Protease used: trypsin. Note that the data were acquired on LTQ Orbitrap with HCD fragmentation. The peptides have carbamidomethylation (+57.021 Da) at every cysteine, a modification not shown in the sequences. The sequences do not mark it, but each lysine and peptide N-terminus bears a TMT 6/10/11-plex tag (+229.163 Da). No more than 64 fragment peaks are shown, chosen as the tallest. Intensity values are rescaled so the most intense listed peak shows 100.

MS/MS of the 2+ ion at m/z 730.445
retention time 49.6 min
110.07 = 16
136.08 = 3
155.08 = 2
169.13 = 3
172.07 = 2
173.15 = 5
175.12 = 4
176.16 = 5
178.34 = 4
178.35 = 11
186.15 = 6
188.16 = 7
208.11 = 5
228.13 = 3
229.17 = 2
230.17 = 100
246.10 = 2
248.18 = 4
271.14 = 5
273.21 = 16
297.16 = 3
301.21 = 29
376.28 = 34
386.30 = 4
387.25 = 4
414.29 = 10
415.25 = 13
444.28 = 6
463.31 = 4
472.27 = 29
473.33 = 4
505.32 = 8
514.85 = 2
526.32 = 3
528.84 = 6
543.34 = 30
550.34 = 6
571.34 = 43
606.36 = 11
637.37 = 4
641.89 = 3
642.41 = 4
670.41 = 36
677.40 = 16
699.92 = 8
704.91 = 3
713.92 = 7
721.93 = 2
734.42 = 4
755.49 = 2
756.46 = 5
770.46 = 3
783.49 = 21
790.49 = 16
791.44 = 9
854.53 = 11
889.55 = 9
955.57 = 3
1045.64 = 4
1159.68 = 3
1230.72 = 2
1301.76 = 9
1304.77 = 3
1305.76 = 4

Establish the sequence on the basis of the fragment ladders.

The precursor is at m/z 730.445, its charge is 2+, and its neutral mass is 1458.875 Da.

y series from the C-terminal end, starting value H2O + H+ (19.018):
y1 376.28: +357.26 = K(+229.16)
y2 505.32: +129.04 = E
y3 606.36: +101.04 = T
y4 677.40: +71.04 = A
y5 790.49: +113.09 = L/I
y6 889.55: +99.06 = V
y? 1045.64: +156.09 = possibly R, or G + V (order not shown)
y? 1159.68: +114.04 = N
What is left from the last y ion to MH+: 300.20 = A with the terminal +229.16

b-ion ladder, read starting at the N-terminus, from a single proton (1.007):
b1 301.21: +300.20 = A with the terminal +229.16
b2 415.25: +114.04 = N
b3 472.27: +57.02 = G
b4 571.34: +99.07 = V
b5 670.41: +99.07 = V
b6 783.49: +113.08 = L/I
b7 854.53: +71.04 = A
b8 955.57: +101.04 = T
Delta (MH+ - H2O - last b): 486.30 = possibly E + K(+229.16) (order not shown)

The peptide ANGVVLATEK is the match, with a theoretical mass of 1458.881 Da. Note that the steps do not separate L from I.

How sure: 99%
Ions assigned: 172.07 (int NG), 230.17 (whole tag), 271.14 (int NGV), 273.21 (a1), 301.21 (b1), 376.28 (y1), 387.25 (a2), 415.25 (b2), 444.28 (a3), 472.27 (b3), 505.32 (y2), 543.34 (a4), 571.34 (b4), 606.36 (y3), 642.41 (a5), 670.41 (b5), 677.40 (y4), 721.93 (p-NH3++), 755.49 (a6), 783.49 (b6), 790.49 (y5), 854.53 (b7), 889.55 (y6), 955.57 (b8), 1045.64 (y8), 1159.68 (y9)